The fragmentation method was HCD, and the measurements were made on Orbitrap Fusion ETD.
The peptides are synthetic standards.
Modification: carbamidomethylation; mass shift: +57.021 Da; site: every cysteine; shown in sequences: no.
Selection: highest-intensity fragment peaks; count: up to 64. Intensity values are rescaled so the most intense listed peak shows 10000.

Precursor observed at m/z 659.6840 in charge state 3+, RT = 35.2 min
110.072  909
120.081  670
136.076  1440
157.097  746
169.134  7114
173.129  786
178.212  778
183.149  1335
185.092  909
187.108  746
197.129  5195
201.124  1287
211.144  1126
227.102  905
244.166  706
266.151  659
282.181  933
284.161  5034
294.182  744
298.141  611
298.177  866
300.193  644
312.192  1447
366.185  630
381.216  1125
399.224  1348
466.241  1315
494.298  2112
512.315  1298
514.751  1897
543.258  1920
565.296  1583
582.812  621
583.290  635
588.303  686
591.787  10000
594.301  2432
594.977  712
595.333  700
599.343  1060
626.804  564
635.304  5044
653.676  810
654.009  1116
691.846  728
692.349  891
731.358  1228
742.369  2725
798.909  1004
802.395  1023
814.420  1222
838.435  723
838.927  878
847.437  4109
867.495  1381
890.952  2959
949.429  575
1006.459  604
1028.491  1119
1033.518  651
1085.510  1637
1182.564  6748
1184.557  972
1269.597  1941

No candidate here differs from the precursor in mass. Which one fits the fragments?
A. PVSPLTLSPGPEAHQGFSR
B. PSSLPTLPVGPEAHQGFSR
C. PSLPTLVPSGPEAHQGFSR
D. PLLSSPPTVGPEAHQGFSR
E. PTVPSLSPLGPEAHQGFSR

A. The matched b and y ions number 22 for A, 13 for B, 14 for C, 14 for D and 13 for E.

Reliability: probable
Marked peaks: 591.787 [y11^2]; 169.134 [a2]; 1182.564 [y11]; 197.129 [b2]; 635.304 [y12^2]; 284.161 [b3]; 847.437 [y16^2]; 890.952 [y17^2]; 742.369 [y14^2]; 594.301 [y5]; 494.298 [b5]; 1269.597 [y12]; 543.258 [y10^2]; 514.751 [y9^2]; 1085.510 [y10]; 565.296 [y16^3]; 312.192 [int. PLT]; 399.224 [int. SPLT]; 183.149 [int. PL-CO]; 466.241 [y4]; 512.315 [int. PLTLS]; 201.124 [int. LS]; 731.358 [y6]; 211.144 [int. PL]; 381.216 [b4]; 1028.491 [y9]; 654.009 [parent-NH3^3]; 802.395 [y7]; 798.909 [y15^2]; 185.092 [int. SP]; 110.072 [imm H]; 227.102 [int. PE]; 692.349 [y13^2 13C]; 838.927 [y16-NH3^2]; 298.177 [int. SPL]; 653.676 [parent-H2O^3]; 173.129 [int. LS-CO]; 187.108 [int. VS]; 157.097 [int. SP-CO]; 294.182 [int. PLT-H2O]; 691.846 [y13^2]; 838.435 [y16-H2O^2]; 120.081 [imm F]; 266.151 [b3-H2O]; 366.185 [y6^2]; 298.141 [int. PEA]